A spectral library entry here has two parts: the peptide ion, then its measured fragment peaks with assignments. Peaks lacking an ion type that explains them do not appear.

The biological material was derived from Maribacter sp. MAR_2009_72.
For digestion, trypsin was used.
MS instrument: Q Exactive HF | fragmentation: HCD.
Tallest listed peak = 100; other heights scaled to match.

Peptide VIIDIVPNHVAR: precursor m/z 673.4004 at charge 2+
110.071 20 imm(H)
157.108 10 y1-H2O
175.119 54 y1
185.164 53 a2
213.159 45 b2
328.188 8 internal DIV
342.204 21 internal IID
347.192 9 y6^2
441.270 34 b4
554.359 7 b5
567.321 8 y10^2
693.377 100 y6
792.445 36 y7
1020.554 37 y9
1133.641 29 y10
Confidence: 99%

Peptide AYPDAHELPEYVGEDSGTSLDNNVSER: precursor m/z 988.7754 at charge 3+
207.113 42 a2
227.102 14 internal PE
235.109 11 b2
390.167 24 internal PEY
391.195 67 y3
489.237 13 internal PEYV
490.264 15 y4
562.256 14 b10^2
604.304 15 y5
663.313 35 internal PDAHEL
718.347 47 y6
784.326 25 b7
833.375 100 y7
897.410 100 b8
946.452 54 y8
1033.493 94 y9
1123.508 47 b10
1134.539 36 y10
1173.557 13 y11-H2O
1191.562 70 y11
1286.574 61 b11
1287.561 39 b24^2
1385.632 44 b12
1393.618 44 y13
1442.661 15 b13
1561.673 12 y15-H2O
1571.699 21 b14
1579.684 54 y15
Confidence: 99%